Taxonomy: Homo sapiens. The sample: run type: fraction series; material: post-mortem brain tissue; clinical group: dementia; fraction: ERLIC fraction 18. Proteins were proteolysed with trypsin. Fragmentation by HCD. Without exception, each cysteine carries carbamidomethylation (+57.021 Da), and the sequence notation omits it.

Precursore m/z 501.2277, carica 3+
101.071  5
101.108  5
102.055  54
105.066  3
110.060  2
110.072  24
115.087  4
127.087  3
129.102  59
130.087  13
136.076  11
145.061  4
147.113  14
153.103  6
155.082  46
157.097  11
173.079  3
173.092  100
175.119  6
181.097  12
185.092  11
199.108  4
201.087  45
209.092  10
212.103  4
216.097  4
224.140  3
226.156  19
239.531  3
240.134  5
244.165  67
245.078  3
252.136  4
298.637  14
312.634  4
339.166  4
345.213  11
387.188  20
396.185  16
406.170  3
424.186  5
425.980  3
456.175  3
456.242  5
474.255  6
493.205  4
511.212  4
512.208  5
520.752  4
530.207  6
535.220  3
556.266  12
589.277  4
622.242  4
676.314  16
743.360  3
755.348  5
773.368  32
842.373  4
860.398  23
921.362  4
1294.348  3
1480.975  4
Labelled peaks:
ion	m/z
Imm-K	101.11
Imm-E	102.06
y1-18	129.10
y1-17	130.09
y1	147.11
int(PS-28)	157.10
a2	173.09
int(TP-18)	181.10
int(PS)	185.09
int(TP)	199.11
b2	201.09
y2-18	226.16
y2	244.17
int(ED)	245.08
y3	345.21
y7^2+	387.19
y4-18	456.24
y4	474.26
y10-18^2+	520.75
int(PSN(+0.98)ET)	530.21
y11-18^2+	556.27
y5	589.28
y6	676.31
y7	773.37
y8	860.40
Best hit: AEDGATPSPSN(+0.98)ETPK
Chance of being right: 99%
Molecular formula: C61H96N16O28 | Calculated mass: 1500.6580 Da | Precursor mass error: +2.2 ppm | Matched intensity: 69% | Bond coverage: 9 of 14 | Protein: Myristoylated alanine-rich C-kinase substrate (MARCKS, P29966) | Observed mass: 1500.661 Da | Residues the ladder does not order: A1-E2, D3-P7